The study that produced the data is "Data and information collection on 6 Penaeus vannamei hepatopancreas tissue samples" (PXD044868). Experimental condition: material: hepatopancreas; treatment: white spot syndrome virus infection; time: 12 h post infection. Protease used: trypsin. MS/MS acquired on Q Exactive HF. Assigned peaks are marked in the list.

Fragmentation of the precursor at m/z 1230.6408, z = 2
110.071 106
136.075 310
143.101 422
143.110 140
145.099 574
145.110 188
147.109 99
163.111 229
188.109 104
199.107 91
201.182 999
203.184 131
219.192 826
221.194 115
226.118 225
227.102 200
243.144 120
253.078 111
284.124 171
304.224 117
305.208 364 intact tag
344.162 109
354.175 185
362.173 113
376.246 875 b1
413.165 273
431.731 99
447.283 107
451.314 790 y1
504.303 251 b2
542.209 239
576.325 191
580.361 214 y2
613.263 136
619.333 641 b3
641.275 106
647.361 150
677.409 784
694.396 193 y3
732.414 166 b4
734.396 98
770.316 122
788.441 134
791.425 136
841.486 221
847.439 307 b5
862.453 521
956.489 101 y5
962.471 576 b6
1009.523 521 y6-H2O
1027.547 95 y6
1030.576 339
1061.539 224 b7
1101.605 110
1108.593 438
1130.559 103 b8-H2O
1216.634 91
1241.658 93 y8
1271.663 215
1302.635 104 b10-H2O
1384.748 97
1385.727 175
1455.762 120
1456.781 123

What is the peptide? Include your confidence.
#1 (itraq8)-AQDLDDVSATLADFNEK(itraq8) 0.99